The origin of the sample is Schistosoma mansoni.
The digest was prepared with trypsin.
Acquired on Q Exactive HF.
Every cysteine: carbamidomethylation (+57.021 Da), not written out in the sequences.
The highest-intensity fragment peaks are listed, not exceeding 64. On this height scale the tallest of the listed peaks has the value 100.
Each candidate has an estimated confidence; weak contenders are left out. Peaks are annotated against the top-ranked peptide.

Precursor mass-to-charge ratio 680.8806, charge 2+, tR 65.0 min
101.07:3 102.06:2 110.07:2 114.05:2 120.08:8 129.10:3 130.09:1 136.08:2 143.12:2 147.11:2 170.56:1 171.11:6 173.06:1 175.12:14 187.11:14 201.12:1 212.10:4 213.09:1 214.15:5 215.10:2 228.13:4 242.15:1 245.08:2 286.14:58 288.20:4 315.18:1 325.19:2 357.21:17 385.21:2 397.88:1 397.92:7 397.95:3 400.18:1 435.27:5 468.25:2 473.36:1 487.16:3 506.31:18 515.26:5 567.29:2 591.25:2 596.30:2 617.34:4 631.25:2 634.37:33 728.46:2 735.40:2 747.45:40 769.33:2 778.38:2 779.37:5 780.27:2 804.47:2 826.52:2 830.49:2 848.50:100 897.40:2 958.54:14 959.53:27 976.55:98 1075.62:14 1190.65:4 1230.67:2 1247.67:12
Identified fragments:
m/z 101.07: immonium Q
m/z 120.08: immonium F
m/z 143.12: a2
m/z 171.11: b2
m/z 173.06: internal GD
m/z 175.12: y1
m/z 187.11: internal DV-CO
m/z 214.15: internal LQ-CO
m/z 215.10: internal DV
m/z 228.13: internal VQ
m/z 242.15: internal LQ
m/z 286.14: b3
m/z 288.20: y2
m/z 357.21: a4
m/z 385.21: b4
m/z 400.18: internal GDVQ
m/z 435.27: y3
m/z 506.31: y4
m/z 596.30: b6-H2O
m/z 617.34: y5-NH3
m/z 634.37: y5
m/z 747.45: y6
m/z 830.49: y7-H2O
m/z 848.50: y7
m/z 958.54: y8-H2O
m/z 959.53: y8-NH3
m/z 976.55: y8
m/z 1075.62: y9
m/z 1190.65: y10
m/z 1247.67: y11
Suggested sequence: LGDVQTLQAFIR (99%)
Formula: C61H101N17O18; Theoretical neutral mass: 1359.7510 Da; Precursor mass error: -3.2 ppm; Backbone bonds with an ion: 11 of 11; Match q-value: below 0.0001; Neutral mass: 1359.747 Da; Order not shown by the fragments: none